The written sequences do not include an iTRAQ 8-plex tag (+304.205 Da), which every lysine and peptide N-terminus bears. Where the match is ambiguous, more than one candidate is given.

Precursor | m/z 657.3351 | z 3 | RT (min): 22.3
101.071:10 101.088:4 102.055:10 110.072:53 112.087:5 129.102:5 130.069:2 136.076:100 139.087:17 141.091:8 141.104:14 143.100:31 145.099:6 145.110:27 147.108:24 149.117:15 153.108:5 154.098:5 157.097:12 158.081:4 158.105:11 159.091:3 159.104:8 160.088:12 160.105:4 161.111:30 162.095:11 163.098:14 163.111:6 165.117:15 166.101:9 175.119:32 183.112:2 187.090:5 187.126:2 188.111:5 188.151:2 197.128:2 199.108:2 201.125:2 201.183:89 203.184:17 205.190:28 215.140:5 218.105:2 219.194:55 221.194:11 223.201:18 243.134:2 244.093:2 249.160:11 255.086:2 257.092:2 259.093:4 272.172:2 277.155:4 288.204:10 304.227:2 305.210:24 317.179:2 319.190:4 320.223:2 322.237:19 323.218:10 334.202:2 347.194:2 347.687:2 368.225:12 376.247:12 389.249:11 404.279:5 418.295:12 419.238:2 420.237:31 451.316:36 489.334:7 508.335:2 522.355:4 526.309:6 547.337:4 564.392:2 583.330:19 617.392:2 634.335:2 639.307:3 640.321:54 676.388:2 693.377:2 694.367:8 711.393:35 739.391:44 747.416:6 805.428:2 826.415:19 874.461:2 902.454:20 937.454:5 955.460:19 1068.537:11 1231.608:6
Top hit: DYGVYLEDQGHTLR
Probability: 99%
Runners-up: none in contention
PTMs: only the fixed ones
Monoisotopic mass: 1968.9848 Da
Mass error: -0.7 ppm
Matched intensity: 42%
Residues the ladder does not order: Y2-G3
Labelled peaks: 101.071 (Q immonium), 102.055 (E immonium), 110.072 (H immonium), 112.087 (R-NH3 immonium), 136.076 (Y immonium), 175.119 (y1+), 288.204 (y2+), 305.210 (tag ion), 347.194 (y6-H2O++), 347.687 (y6-NH3++), 389.249 (y3+), 420.237 (b1+), 526.309 (y4+), 583.330 (y5+), 640.321 (b3+), 693.377 (y6-H2O+), 694.367 (y6-NH3+), 711.393 (y6+), 739.391 (b4+), 826.415 (y7+), 874.461 (a5+), 902.454 (b5+), 937.454 (y8-H2O+), 955.460 (y8+), 1068.537 (y9+), 1231.608 (y10+)

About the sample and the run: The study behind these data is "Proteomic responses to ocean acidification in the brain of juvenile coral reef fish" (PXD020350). The sample is from Acanthochromis polyacanthus. Recorded for this sample: material: whole brain; time: juvenile, 5 weeks old; extract: protein, tryptic peptides, SCX fractionated; mixed channels: control and elevated CO2 (short-term, long-term, inter-generational) for sensitive and tolerant parental phenotypes. The enzyme used for digestion was trypsin. Note that the instrument was Q Exactive HF.